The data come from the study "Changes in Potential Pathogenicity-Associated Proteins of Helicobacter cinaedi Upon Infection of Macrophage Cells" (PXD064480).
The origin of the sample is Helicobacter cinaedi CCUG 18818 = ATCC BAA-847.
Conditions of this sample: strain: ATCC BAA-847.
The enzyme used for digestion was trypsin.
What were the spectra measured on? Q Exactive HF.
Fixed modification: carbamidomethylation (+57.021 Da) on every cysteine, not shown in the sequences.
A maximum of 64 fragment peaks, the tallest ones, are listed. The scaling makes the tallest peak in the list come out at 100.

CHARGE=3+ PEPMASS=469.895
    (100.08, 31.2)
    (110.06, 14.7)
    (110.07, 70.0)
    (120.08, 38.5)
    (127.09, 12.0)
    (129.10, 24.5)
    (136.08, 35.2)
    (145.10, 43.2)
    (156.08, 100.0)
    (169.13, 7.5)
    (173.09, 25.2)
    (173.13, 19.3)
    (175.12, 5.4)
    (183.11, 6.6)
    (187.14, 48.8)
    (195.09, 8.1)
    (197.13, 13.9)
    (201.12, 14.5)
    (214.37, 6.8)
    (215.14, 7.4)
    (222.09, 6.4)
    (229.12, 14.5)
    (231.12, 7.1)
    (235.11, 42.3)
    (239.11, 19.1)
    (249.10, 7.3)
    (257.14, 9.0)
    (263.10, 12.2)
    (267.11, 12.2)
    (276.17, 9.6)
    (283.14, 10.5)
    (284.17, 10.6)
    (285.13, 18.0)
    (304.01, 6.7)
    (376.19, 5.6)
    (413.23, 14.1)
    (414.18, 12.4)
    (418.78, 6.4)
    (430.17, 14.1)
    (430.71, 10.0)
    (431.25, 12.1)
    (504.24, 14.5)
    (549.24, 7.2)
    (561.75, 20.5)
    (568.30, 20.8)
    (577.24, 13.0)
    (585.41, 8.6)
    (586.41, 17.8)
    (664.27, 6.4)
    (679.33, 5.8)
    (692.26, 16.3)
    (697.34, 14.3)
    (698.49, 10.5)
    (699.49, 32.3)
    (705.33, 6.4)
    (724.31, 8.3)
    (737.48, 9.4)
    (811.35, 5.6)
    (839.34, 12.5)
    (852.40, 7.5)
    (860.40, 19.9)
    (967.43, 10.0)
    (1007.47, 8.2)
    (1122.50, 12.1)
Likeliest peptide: ATIDFYEHFKH
Reliability: very high
Formula: C67H90N16O18; Theoretical neutral mass: 1406.6619 Da; Cleavages seen: 9 of 10; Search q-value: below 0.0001; Organism: Helicobacter cinaedi; Order taken from the database: A1-T2
Fragment annotation: 110.07: imm H, 120.08: imm F, 136.08: imm Y, 145.10: a2+, 156.08: y1+, 173.09: b2+, 187.14: int. TI-CO, 197.13: int. TI-H2O, 201.12: int. ID-CO, 215.14: int. TI, 229.12: int. ID, 235.11: int. DF-CO, 239.11: int. EH-CO, 249.10: int. EH-H2O, 257.14: int. HF-CO, 263.10: int. DF, 267.11: int. EH, 276.17: int. FK, 284.17: y2+, 285.13: int. HF, 376.19: int. IDF, 413.23: y3-H2O+, 414.18: int. EHF, 430.17: int. YEH, 430.71: y6++, 431.25: y3+, 504.24: y7++, 561.75: y8++, 568.30: y4+, 577.24: int. FYEH, 679.33: y5-H2O+, 697.34: y5+, 860.40: y6+, 1007.47: y7+, 1122.50: y8+